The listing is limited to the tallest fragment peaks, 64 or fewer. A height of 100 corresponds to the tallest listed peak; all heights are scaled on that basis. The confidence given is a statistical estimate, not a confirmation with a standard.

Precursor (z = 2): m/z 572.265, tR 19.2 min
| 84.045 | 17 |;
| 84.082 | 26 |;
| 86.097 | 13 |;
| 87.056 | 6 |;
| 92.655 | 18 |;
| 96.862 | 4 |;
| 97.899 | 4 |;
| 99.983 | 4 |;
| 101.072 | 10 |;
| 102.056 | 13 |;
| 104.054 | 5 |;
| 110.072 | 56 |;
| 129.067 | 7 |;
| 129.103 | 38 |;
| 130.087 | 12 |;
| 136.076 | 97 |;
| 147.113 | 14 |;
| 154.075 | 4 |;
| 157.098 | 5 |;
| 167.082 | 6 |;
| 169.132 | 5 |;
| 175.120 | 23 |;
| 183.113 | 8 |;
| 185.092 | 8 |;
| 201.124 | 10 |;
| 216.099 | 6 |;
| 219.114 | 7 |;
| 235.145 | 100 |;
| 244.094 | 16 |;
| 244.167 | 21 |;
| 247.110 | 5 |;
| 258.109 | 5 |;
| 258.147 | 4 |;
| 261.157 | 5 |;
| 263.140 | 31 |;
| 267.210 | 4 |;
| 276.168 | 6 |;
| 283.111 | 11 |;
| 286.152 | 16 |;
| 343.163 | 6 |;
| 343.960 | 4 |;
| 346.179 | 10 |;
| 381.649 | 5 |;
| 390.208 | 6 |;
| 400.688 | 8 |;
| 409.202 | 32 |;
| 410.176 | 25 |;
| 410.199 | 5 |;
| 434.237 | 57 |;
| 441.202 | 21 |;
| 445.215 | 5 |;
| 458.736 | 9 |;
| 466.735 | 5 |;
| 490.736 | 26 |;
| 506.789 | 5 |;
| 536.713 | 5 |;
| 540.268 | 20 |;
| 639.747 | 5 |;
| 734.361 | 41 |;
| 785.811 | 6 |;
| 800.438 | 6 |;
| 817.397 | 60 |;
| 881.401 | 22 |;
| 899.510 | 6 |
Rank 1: YVM[Oxidation]YHGTTR (secure, 99%)
PTMs: oxidation on M3 | Monoisotopic mass: 1142.5179 Da | Matched intensity: 63% | Backbone bonds with an ion: 7 of 8 | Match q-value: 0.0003 | Order not shown by the fragments: G6-T7
Ions assigned: {"235.15": "a2", "136.08": "imm Y", "817.40": "y7-CH4SO", "434.24": "y4", "110.07": "imm H", "734.36": "y6", "409.20": "y7-CH4SO++", "263.14": "b2", "490.74": "y8++", "410.18": "b3", "175.12": "y1", "881.40": "y7", "441.20": "y7++", "540.27": "precursor-CH4SO++", "286.15": "y5++", "346.18": "b3-CH4SO", "458.74": "y8-CH4SO++", "276.17": "y2", "247.11": "int VM[Oxidation]", "104.05": "imm M"}

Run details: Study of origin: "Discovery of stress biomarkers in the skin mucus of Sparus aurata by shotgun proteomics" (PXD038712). The sample derives from Sparus aurata. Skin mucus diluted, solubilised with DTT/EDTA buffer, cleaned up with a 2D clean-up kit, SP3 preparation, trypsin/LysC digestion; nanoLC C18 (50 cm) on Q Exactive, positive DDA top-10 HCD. Recorded for this sample: material: skin mucus; treatment: hypoxia. Protein digestion was performed with trypsin. Measurements were performed with Q Exactive as the instrument.